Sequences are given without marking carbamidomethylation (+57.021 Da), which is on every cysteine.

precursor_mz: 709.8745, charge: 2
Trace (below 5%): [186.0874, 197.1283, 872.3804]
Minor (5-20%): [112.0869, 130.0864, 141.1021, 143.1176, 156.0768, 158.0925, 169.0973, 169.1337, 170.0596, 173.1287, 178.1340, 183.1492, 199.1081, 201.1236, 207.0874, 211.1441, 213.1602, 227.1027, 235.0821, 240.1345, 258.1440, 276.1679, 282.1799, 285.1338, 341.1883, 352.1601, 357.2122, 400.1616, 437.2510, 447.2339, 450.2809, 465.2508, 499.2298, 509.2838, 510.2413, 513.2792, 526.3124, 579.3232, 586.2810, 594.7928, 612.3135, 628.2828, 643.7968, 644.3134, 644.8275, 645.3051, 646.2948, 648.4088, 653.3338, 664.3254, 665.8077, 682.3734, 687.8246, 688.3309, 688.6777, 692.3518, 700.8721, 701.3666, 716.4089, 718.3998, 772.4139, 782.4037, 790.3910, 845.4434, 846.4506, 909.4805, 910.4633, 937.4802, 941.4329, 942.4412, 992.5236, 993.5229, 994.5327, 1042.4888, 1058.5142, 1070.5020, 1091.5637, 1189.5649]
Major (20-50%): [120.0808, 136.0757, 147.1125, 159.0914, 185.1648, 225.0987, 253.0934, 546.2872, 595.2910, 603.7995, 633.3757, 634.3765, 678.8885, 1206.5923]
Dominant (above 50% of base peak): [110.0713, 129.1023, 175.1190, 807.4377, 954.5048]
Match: LVN[Deamidated]HFVEEFKR, probability 99%
Formula: C66H99N17O18 | Share of listed intensity explained: 50% | Cleavages seen: 8 of 10 | Protein match: Heat shock 70 kDa protein 1A (HSPA1A, P0DMV8) | Position in protein: 237-247 | Protein's organism: Homo sapiens | Observed mass: 1417.734 Da | Order not shown by the fragments: V6-E7, F9-K10
Assignments:
110.0713,H immonium
112.0869,R-NH3 immonium
120.0808,F immonium
158.0925,y1-NH3
175.1190,y1
185.1648,a2
213.1602,b2
225.0987,internal-N[Deamidated]H-CO
253.0934,internal-N[Deamidated]H
285.1338,internal-HF
352.1601,internal-VN[Deamidated]H
400.1616,internal-N[Deamidated]HF
437.2510,a4
447.2339,b4-H2O
450.2809,y3
465.2508,b4
499.2298,internal-VN[Deamidated]HF
546.2872,y8 2+
579.3232,y4
594.7928,y9-H2O 2+
595.2910,b5-NH3
603.7995,y9 2+
612.3135,b5
653.3338,y10 2+
700.8721,precursor-H2O 2+
701.3666,precursor-NH3 2+
807.4377,y6
937.4802,y7-NH3
954.5048,y7
1091.5637,y8
1189.5649,y9-NH3
1206.5923,y9

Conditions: Sample origin: Homo sapiens. The sample: material: integrin adhesion complexes from keratinocytes; time: 72 h culture; extract: DTBP-crosslinked integrin adhesion complex isolation, in-gel trypsin digestion. The protein sample was treated with trypsin for digestion. Data acquired on Q Exactive HF.